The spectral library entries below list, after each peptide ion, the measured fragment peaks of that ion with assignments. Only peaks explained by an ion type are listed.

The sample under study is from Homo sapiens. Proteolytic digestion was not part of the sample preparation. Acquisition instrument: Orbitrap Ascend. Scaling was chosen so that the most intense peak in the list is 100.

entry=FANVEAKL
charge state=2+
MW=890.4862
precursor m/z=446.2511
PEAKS
120.081: 100 Imm-F
191.118: 42 a(2)
219.113: 12 b(2)
260.197: 15 y(2)
331.234: 14 y(3)
333.156: 8 b(3)
343.161: 8 internal-NVE
414.199: 8 internal-ANVE
460.279: 11 y(4)
559.344: 7 y(5)
656.363: 9 y(6)-NH3
673.387: 42 y(6)
744.426: 38 y(7)
//
ID confidence: 99%

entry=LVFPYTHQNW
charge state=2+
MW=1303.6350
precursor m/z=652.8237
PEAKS
120.081: 23 Imm-F
159.092: 9 Imm-W
185.165: 48 a(2)
205.097: 7 y(1)
213.160: 23 b(2)
464.702: 5 y(7)-NH3^2+
530.236: 6 internal-YTHQ
538.237: 4 y(8)-NH3^2+
584.259: 6 y(4)
627.288: 5 internal-PYTHQ
685.305: 6 y(5)
741.332: 6 internal-PYTHQN
848.368: 8 y(6)
927.417: 4 y(7)-H2O
928.396: 5 y(7)-NH3
945.422: 100 y(7)
1075.471: 4 y(8)-NH3
1092.491: 79 y(8)
//
ID confidence: 99%

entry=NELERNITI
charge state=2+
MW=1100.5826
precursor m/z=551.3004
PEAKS
132.102: 10 y(1)
215.139: 10 y(2)-H2O
216.098: 28 a(2)
226.083: 16 b(2)-H2O
233.150: 39 y(2)
244.093: 23 b(2)
357.177: 11 b(3)
477.239: 7 b(8)-NH3^2+
614.329: 20 a(5)
616.380: 10 y(5)
642.322: 7 b(5)
727.412: 10 y(6)-H2O
745.420: 38 y(6)
756.364: 37 b(6)
841.453: 58 a(7)
852.426: 14 b(7)-NH3
858.504: 100 y(7)
869.447: 66 b(7)
952.492: 8 b(8)-H2O
953.477: 12 b(8)-NH3
970.502: 41 b(8)
//
ID confidence: 99%

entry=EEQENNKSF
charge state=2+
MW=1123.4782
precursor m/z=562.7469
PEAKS
120.081: 98 Imm-F
166.086: 78 y(1)
231.097: 37 a(2)
241.082: 90 b(2)-H2O
253.118: 58 y(2)
258.109: 32 internal-EQ
259.092: 33 b(2)
369.141: 100 b(3)-H2O
381.213: 44 y(3)
424.698: 49 y(7)-H2O^2+
609.302: 67 y(5)
738.343: 62 y(6)
849.375: 58 y(7)-NH3
866.401: 47 y(7)
941.399: 70 b(8)-H2O
959.402: 38 b(8)
//
ID confidence: 99%

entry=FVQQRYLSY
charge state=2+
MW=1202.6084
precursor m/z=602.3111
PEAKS
120.081: 40 Imm-F
136.076: 14 Imm-Y
182.081: 23 y(1)
201.124: 4 internal-LS
219.149: 49 a(2)
247.144: 5 b(2)
269.113: 30 y(2)
659.365: 12 b(5)
701.362: 12 y(5)
805.397: 6 b(6)-NH3
811.413: 4 y(6)-H2O
822.424: 17 b(6)
829.423: 28 y(6)
907.520: 31 a(7)
935.513: 40 b(7)
939.470: 29 y(7)-H2O
940.455: 11 y(7)-NH3
957.480: 100 y(7)
1004.533: 4 b(8)-H2O
1022.549: 16 b(8)
1056.551: 11 y(8)
//
ID confidence: 99%

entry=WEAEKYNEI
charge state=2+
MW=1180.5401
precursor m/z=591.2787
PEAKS
132.102: 8 y(1)
136.076: 12 Imm-Y
159.092: 42 Imm-W
243.134: 14 y(2)-H2O
288.134: 12 a(2)
316.129: 25 b(2)
492.246: 12 internal-AEKY
516.208: 9 b(4)
582.763: 13 precursor-NH3^2+
666.347: 11 y(5)
849.403: 9 y(7)-NH3
866.425: 100 y(7)
904.386: 8 b(7)-NH3
921.418: 8 b(7)
977.464: 20 y(8)-H2O
995.469: 28 y(8)
1033.433: 13 b(8)-NH3
1050.457: 13 b(8)
//
ID confidence: 99%